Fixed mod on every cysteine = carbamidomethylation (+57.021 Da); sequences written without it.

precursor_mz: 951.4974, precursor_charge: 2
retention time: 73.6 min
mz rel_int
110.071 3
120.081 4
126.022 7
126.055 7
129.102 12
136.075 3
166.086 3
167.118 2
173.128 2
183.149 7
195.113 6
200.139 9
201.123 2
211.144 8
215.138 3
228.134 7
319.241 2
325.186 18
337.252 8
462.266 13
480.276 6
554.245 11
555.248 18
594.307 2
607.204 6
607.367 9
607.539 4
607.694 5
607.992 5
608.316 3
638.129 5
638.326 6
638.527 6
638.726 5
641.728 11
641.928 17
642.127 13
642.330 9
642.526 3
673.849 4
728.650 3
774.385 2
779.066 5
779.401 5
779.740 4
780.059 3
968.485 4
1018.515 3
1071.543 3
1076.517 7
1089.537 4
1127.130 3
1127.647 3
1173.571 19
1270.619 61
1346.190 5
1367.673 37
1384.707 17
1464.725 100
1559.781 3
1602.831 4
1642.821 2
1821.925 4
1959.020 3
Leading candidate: NLPLPPPPPPRGGDLMAY (confidence 0.90)
Modifications: none; Elemental formula: C88H136N22O23S; Calculated mass: 1900.9869 Da; Precursor mass error: -3.5 ppm; Explained intensity: 49%; Bonds covered: 7 of 17; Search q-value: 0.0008; Species: Mus musculus
Peaks accounted for: imm. Y = 136.075, int(PP-28) = 167.118, int(LP-28) = 183.149, int(PP) = 195.113, a2 = 200.139, int(LP) = 211.144, b2 = 228.134, b3 = 325.186, y10 = 1076.517, y11 = 1173.571, y12 = 1270.619, y13 = 1367.673, y14 = 1464.725

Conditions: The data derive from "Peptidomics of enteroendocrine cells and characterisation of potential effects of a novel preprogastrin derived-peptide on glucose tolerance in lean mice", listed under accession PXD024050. The sample under study is from Mus musculus. Enzyme: none (no digestion step). The mass spectrometer was Q Exactive.